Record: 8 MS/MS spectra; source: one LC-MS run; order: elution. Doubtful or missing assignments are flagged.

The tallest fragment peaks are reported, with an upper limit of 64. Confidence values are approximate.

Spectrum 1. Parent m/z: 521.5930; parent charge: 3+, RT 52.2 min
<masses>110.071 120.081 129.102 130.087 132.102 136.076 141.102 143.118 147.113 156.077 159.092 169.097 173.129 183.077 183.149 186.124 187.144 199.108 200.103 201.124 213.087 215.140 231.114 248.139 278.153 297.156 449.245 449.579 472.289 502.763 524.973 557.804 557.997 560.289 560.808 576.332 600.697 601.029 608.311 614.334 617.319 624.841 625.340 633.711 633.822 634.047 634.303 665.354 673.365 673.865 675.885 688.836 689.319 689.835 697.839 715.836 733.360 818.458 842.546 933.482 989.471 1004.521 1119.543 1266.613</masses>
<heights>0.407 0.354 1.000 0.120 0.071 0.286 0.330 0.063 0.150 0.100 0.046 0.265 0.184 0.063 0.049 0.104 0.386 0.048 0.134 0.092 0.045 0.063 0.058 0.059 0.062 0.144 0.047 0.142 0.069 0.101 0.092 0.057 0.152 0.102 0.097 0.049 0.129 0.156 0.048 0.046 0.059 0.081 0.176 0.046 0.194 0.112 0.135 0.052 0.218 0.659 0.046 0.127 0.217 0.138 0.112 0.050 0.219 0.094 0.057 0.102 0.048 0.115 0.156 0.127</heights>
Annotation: 147.11 -> y1 +K, 278.15 -> y2 +M, 576.33 -> y5 +RAA, 818.46 -> y7 +EL, 933.48 -> y8 +D, 1004.52 -> y9 +A, 502.76 -> y9^2+, 1119.54 -> y10 +D, 1266.61 -> y11 +F, 697.84 -> y12^2+ +Q, 733.36 -> y13^2+ +A, 169.10 -> b2 +PA, 297.16 -> b3 +Q, 129.10 -> y1-18, 130.09 -> y1-17, 688.84 -> y12-18^2+, 634.30 -> b12-18^2+, 141.10 -> a2, 120.08 -> imm. F
Top candidate: PAQFDADELRAAMK
Chance of being right: 99%
PTMs: none
Calculated monoisotopic mass: 1561.7559 Da
Neutral mass: 1561.757 Da

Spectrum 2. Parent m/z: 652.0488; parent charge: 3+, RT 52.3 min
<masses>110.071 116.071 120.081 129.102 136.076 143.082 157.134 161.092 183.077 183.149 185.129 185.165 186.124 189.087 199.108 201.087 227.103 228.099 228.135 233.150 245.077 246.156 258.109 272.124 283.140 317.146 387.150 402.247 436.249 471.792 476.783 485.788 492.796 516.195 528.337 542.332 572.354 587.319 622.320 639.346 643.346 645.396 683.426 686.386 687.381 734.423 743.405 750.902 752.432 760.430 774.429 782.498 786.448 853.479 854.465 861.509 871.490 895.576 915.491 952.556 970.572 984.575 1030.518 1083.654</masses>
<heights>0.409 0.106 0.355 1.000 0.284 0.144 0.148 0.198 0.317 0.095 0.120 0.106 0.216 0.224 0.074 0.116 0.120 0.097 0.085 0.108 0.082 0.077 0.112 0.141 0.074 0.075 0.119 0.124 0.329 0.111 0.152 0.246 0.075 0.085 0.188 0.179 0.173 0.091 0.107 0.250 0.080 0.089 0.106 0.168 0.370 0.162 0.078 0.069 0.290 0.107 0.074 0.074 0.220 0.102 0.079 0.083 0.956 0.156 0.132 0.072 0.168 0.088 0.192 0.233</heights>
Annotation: 233.15 -> y2 +LT, 645.40 -> y6, 774.43 -> y7 +E, 984.58 -> y9 +IP, 492.80 -> y9^2+, 189.09 -> b2 +ST, 317.15 -> b4 +GA, 587.32 -> b7 +AKA, 686.39 -> b8 +V, 743.41 -> b9 +G, 871.49 -> b10 +K, 436.25 -> b10^2+, 970.57 -> b11 +V, 485.79 -> b11^2+, 1083.65 -> b12 +I, 542.33 -> b12^2+, 861.51 -> b18^2+, 228.10 -> b3-18, 854.47 -> b10-17, 952.56 -> b11-18, 476.78 -> b11-18^2+, 760.43 -> b16-17^2+, 161.09 -> a2, 228.14 -> int. AVG, 639.35 -> int. PELNGK
Top candidate: STGAAKAVGKVIPELNGKLT
Chance of being right: 50%
Not ruled out: STGAAKAVGKVLPELNGKLT, probability 50%
Leucine and isoleucine cannot be told apart here.
Neutral mass: 1953.125 Da

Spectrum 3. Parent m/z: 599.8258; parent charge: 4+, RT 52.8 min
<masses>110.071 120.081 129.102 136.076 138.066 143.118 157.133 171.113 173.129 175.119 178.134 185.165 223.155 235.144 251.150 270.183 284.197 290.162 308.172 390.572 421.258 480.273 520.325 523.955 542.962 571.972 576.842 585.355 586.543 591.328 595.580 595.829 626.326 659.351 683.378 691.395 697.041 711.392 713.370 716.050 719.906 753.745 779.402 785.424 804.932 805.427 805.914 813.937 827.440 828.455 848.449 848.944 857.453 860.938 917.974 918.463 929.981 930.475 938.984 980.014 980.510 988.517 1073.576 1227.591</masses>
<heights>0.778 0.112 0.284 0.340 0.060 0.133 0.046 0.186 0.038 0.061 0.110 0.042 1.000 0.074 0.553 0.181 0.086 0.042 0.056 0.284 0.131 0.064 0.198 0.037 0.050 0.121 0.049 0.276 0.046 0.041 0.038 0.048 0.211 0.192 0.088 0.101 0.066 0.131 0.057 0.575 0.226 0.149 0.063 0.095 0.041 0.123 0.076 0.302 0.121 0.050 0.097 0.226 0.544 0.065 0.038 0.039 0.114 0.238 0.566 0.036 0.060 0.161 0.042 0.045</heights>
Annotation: 175.12 -> y1 +R, 585.36 -> y9^2+, 390.57 -> y9^3+, 691.40 -> y11^2+ +PD, 719.91 -> y12^2+ +G, 480.27 -> y12^3+, 785.42 -> y13^2+ +M, 523.96 -> y13^3+, 813.94 -> y14^2+ +G, 542.96 -> y14^3+, 857.45 -> y15^2+ +S, 571.97 -> y15^3+, 938.98 -> y16^2+ +Y, 626.33 -> y16^3+, 988.52 -> y17^2+ +V, 659.35 -> y17^3+, 697.04 -> y18^3+ +L, 1073.58 -> y19^2+ +G, 716.05 -> y19^3+, 753.75 -> y20^3+ +I, 251.15 -> b2 +HI, 308.17 -> b3 +G, 421.26 -> b4 +L, 520.33 -> b5 +V, 827.44 -> b8 +YSG, 1227.59 -> b12, 576.84 -> y9-17^2+, 711.39 -> y12-17^2+, 804.93 -> y14-18^2+, 805.43 -> y14-17^2+, 848.45 -> y15-18^2+, 848.94 -> y15-17^2+, 929.98 -> y16-18^2+, 930.48 -> y16-17^2+, 980.01 -> y17-17^2+, 290.16 -> b3-18, 223.16 -> a2, 143.12 -> int. IG-28, 171.11 -> int. IG, 270.18 -> int. GLV, 284.20 -> int. IGL, 110.07 -> imm. H, 136.08 -> imm. Y, 980.51 -> y17-17^2+ iso1
Top candidate: HIGLVYSGMGPDYRVLVHRAR
Chance of being right: 99%
PTMs: none
Calculated monoisotopic mass: 2395.2695 Da
Neutral mass: 2395.274 Da

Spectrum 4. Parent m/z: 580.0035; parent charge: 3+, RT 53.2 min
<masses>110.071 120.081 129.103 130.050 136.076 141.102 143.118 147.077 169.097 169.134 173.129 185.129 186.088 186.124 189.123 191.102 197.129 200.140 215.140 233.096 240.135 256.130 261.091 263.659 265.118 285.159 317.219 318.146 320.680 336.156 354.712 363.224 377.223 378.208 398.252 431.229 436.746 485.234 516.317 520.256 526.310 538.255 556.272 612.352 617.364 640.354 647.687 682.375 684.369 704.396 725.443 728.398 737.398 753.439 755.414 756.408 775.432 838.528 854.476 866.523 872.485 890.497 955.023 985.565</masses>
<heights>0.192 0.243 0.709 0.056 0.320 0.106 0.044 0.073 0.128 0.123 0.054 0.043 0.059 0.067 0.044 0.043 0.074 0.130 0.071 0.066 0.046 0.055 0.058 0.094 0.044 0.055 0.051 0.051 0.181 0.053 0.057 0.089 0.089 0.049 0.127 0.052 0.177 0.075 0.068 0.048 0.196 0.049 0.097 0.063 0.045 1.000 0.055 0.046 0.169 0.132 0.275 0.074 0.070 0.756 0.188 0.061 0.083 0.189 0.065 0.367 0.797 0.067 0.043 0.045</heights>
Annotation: 189.12 -> y2 +AV, 317.22 -> y3 +K, 516.32 -> y6 +GAA, 617.36 -> y7 +T, 704.40 -> y8 +S, 775.43 -> y9 +A, 872.49 -> y10 +P, 436.75 -> y10^2+, 985.57 -> y11 +I, 398.25 -> b4, 526.31 -> b5 +Q, 263.66 -> b5^2+, 640.35 -> b6 +N, 320.68 -> b6^2+, 753.44 -> b7 +I, 377.22 -> b7^2+, 866.52 -> b8 +I, 854.48 -> y10-18, 725.44 -> a7, 838.53 -> a8, 141.10 -> int. PA-28, 169.10 -> int. PA, 185.13 -> int. AL, 200.14 -> int. AK, 256.13 -> int. PAS, 485.23 -> int. PASTGA
Top candidate: RGALQNIIPASTGAAKAV
Chance of being right: 99%
PTMs: none
Calculated monoisotopic mass: 1736.9897 Da
Neutral mass: 1736.989 Da

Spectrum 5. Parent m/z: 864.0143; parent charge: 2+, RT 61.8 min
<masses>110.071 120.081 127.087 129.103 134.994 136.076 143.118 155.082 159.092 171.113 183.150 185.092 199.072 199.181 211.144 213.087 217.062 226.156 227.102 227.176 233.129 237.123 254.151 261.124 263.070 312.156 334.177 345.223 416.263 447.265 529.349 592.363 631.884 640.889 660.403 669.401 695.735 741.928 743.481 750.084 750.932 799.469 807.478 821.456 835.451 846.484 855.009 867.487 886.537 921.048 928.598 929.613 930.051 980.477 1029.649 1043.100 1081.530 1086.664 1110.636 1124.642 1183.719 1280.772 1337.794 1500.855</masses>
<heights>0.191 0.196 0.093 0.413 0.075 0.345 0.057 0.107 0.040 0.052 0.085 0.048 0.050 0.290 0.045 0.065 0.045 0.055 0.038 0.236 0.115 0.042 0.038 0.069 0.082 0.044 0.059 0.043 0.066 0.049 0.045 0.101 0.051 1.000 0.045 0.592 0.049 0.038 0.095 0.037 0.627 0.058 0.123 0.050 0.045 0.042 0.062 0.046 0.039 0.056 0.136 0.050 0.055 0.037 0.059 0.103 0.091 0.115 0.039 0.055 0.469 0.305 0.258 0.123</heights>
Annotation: 345.22 -> y3 +RAV, 416.26 -> y4 +A, 529.35 -> y5 +L, 743.48 -> y7 +TL, 928.60 -> y9 +GK, 1029.65 -> y10 +T, 1086.66 -> y11 +G, 1183.72 -> y12 +P, 592.36 -> y12^2+, 1280.77 -> y13 +P, 640.89 -> y13^2+, 1337.79 -> y14 +G, 669.40 -> y14^2+, 1500.86 -> y15 +Y, 750.93 -> y15^2+, 807.48 -> y16^2+ +L, 227.18 -> b2 +LL, 447.27 -> b4 +YG, 171.11 -> y2-18, 631.88 -> y13-18^2+, 741.93 -> y15-18^2+, 199.18 -> a2, 855.01 -> precursor-18^2+, 127.09 -> int. GP-28, 155.08 -> int. GP, 334.18 -> int. LYG, 136.08 -> imm. Y
Top candidate: LLYGPPGTGKTLLARAV
Chance of being right: 50%
Not ruled out: LLYGPPGTGKTLIARAV, probability 50%
Leucine and isoleucine cannot be told apart here.
Neutral mass: 1726.014 Da

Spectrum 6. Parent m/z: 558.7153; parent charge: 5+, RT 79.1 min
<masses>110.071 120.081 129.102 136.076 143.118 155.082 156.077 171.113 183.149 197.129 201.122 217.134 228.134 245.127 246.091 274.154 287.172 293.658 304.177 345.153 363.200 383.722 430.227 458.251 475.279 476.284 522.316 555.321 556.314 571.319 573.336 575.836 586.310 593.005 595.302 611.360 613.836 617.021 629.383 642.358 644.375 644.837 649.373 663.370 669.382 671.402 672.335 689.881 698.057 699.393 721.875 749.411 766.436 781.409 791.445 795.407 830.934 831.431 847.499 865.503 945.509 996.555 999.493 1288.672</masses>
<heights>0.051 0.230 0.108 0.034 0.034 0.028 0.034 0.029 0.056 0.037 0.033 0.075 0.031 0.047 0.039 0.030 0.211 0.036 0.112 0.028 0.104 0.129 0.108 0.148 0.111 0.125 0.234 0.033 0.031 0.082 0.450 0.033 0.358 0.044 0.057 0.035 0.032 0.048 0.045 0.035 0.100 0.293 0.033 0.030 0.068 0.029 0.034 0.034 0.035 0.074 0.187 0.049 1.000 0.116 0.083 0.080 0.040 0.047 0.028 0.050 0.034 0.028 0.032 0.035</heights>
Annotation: 156.08 -> y1 +H, 522.32 -> y4 +PRL, 669.38 -> y5 +F, 766.44 -> y6 +P, 383.72 -> y6^2+, 865.50 -> y7 +V, 996.56 -> y8 +M, 304.18 -> b2 +RF, 458.25 -> b4 +PG, 586.31 -> b5 +Q, 293.66 -> b5^2+, 699.39 -> b6 +L, 999.49 -> b9 +NAD, 642.36 -> b17^3+, 749.41 -> y6-17, 689.88 -> b12-18^2+, 671.40 -> a6, 143.12 -> int. AV-28, 155.08 -> int. PG, 171.11 -> int. AV, 197.13 -> int. VP, 217.13 -> int. FP-28, 228.13 -> int. LN, 245.13 -> int. FP, 246.09 -> int. NM, 110.07 -> imm. H, 120.08 -> imm. F
Top candidate: RFPGQLNADLRKLAVNMVPFPRLH
Chance of being right: 99%
PTMs: none
Calculated monoisotopic mass: 2788.5435 Da
Neutral mass: 2788.540 Da

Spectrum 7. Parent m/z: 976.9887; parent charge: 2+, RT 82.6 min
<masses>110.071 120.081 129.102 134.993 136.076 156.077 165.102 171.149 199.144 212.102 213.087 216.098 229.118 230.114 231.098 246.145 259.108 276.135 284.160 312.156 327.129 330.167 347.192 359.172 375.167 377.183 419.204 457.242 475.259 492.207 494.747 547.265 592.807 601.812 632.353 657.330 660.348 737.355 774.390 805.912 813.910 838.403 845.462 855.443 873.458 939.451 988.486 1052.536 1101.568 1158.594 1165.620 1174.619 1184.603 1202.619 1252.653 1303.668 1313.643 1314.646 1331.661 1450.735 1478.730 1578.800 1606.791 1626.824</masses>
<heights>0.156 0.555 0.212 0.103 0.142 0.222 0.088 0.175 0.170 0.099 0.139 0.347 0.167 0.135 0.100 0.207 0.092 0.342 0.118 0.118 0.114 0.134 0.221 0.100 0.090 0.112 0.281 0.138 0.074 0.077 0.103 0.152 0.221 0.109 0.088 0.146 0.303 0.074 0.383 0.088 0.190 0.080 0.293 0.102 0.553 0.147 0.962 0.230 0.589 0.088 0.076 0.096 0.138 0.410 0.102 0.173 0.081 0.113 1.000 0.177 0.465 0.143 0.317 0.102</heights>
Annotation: 246.15 -> y2 +NL, 347.19 -> y3 +T, 419.20 -> b3 +RFD, 547.27 -> b5 +GA, 660.35 -> b6 +L, 774.39 -> b7 +N, 873.46 -> b8 +V, 988.49 -> b9 +D, 494.75 -> b9^2+, 1101.57 -> b10 +L, 1202.62 -> b11 +T, 601.81 -> b11^2+, 1331.66 -> b12 +E, 1478.73 -> b13 +F, 1606.79 -> b14 +Q, 229.12 -> y2-17, 330.17 -> y3-17, 457.24 -> y4-18, 855.44 -> b8-18, 1184.60 -> b11-18, 592.81 -> b11-18^2+, 1313.64 -> b12-18, 1314.65 -> b12-17, 657.33 -> b12-18^2+, 632.35 -> a6, 845.46 -> a8, 1174.62 -> a11, 1303.67 -> a12, 1450.74 -> a13, 1578.80 -> a14, 212.10 -> int. QT-18, 213.09 -> int. TE-18, 216.10 -> int. TN, 230.11 -> int. QT, 231.10 -> int. TE, 276.14 -> int. FQ, 359.17 -> int. FQT-18, 377.18 -> int. FQT, 120.08 -> imm. F
Top candidate: RFDGALNVDLTEFQTNL
Chance of being right: 99%
PTMs: none
Calculated monoisotopic mass: 1951.9640 Da
Neutral mass: 1951.963 Da

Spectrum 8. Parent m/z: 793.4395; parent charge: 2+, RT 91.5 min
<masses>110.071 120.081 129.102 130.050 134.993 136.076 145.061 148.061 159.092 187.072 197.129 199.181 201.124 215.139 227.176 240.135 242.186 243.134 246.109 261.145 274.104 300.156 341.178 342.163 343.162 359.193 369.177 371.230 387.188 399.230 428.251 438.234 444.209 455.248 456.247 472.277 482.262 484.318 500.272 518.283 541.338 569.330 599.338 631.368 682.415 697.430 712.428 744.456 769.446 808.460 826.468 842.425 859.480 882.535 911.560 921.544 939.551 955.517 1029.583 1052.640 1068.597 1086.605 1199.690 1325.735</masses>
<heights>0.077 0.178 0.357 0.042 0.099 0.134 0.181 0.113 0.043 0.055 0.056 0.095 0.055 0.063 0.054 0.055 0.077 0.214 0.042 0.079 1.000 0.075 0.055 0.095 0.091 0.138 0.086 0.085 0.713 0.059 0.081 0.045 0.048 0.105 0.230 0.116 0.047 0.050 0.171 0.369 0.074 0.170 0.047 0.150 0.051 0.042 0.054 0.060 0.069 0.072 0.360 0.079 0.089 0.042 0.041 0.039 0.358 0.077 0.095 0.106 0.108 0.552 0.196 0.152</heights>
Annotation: 148.06 -> y1 +E, 261.15 -> y2 +L, 518.28 -> y4 +KE, 631.37 -> y5 +I, 744.46 -> y6 +I, 859.48 -> y7 +D, 1029.58 -> y9 +GL, 1086.61 -> y10 +G, 1199.69 -> y11 +I, 145.06 -> b2 +SG, 274.10 -> b3 +E, 387.19 -> b4 +L, 500.27 -> b5 +I, 842.43 -> b9, 955.52 -> b10 +I, 1068.60 -> b11 +I, 1325.74 -> b13 +KE, 130.05 -> y1-18, 243.13 -> y2-18, 369.18 -> b4-18, 482.26 -> b5-18, 246.11 -> a3, 359.19 -> a4, 472.28 -> a5, 187.07 -> int. GE, 199.18 -> int. LI-28, 227.18 -> int. LI, 242.19 -> int. IK, 300.16 -> int. GEL, 343.16 -> int. GGLD, 371.23 -> int. IKE
Top candidate: SGELIGGLDIIKELE
Chance of being right: 99%
PTMs: none
Calculated monoisotopic mass: 1584.8611 Da
Neutral mass: 1584.864 Da

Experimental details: Species in the dataset: Escherichia coli and Homo sapiens. Enzyme: none (no digestion step). Which instrument and fragmentation? Orbitrap Exploris 480 and HCD.